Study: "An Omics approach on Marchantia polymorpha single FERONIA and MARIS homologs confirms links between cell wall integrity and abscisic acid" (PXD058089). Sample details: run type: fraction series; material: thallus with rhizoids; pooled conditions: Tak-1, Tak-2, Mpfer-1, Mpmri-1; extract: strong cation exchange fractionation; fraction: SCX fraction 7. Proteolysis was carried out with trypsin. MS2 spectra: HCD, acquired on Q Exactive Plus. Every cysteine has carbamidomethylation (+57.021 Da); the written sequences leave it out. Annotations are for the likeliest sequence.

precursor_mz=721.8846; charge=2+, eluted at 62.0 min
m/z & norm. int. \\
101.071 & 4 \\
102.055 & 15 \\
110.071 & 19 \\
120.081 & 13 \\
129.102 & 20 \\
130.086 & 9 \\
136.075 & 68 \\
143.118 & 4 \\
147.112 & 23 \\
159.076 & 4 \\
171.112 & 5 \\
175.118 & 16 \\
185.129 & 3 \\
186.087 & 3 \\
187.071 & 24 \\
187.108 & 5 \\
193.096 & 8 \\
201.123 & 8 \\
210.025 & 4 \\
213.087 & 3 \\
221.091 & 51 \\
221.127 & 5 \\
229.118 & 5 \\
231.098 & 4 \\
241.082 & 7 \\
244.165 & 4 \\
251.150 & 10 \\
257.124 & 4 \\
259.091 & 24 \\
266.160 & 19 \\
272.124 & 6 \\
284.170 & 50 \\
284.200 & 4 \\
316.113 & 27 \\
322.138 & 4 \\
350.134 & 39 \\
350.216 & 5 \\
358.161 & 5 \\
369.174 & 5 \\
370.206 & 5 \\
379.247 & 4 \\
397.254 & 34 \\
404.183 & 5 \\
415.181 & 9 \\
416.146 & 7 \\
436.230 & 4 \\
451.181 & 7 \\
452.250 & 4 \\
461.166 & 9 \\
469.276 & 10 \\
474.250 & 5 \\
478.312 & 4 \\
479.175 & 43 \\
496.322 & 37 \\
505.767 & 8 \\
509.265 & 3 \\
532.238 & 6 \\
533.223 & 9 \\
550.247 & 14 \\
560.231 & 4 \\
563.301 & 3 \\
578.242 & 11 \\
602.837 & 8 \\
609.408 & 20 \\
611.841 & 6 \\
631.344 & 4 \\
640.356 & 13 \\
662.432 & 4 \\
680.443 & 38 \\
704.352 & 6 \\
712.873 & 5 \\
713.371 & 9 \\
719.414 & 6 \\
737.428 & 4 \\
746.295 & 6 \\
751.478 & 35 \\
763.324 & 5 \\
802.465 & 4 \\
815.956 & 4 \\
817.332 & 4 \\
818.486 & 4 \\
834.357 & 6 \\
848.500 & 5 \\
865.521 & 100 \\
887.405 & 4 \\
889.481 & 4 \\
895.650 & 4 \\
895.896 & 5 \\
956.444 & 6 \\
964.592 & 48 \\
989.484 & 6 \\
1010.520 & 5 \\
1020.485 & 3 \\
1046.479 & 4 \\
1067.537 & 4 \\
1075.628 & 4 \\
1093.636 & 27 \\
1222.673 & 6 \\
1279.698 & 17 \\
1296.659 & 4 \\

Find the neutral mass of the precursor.
Subtract 1.00728 from the m/z and multiply the result by 2: 1441.755 Da.

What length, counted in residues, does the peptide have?
Peptide length = 13 residues.

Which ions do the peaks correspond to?
147.112 is y1, 284.170 is y2, 397.254 is y3, 496.322 is y4, 609.408 is y5, 680.443 is y6, 751.478 is y7, 865.521 is y8, 964.592 is y9, 1093.636 is y10, 1222.673 is y11, 611.841 is y11 2+, 1279.698 is y12, 640.356 is y12 2+, 221.091 is b2, 350.134 is b3, 479.175 is b4, 578.242 is b5, 763.324 is b7, 834.357 is b8, 1296.659 is b12, 129.102 is y1-H2O, 130.086 is y1-NH3, 266.160 is y2-H2O, 478.312 is y4-H2O, 848.500 is y8-NH3, 1075.628 is y10-H2O, 602.837 is y11-H2O 2+, 631.344 is y12-H2O 2+, 461.166 is b4-H2O, 560.231 is b5-H2O, 746.295 is b7-NH3, 817.332 is b8-NH3, 193.096 is a2, 322.138 is a3, 451.181 is a4, 550.247 is a5, 712.873 is precursor-H2O 2+, 713.371 is precursor-NH3 2+, 159.076 is int(GE-CO), 185.129 is int(AI), 186.087 is int(NA), 187.071 is int(GE), 201.123 is int(EV-CO), 229.118 is int(EV), 231.098 is int(EE-CO), 241.082 is int(EE-H2O), 251.150 is int(LH), 257.124 is int(NAA), 259.091 is int(EE), 316.113 is int(GEE), 350.216 is int(VLH), 358.161 is int(EEV), 370.206 is int(NAAI), 415.181 is int(GEEV), 102.055 is imm E, 110.071 is imm H, 136.075 is imm Y

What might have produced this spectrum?
YGEEVNAAIVLHK
Confidence in the match: near certain, 99%

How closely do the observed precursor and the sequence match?
The calculated m/z equals 721.8855; accordingly, the error equals -1.3 ppm.

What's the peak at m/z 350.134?
For m/z 350.134, the assignment is b3: the first 3 residues (YGE), charge 1+.

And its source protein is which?
2-hydroxyacyl-CoA lyase (AXG93_3114s1020, A0A176W849), residues 454 to 466.

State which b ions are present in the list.
b2, b3, b4, b5, b7, b8 and b12.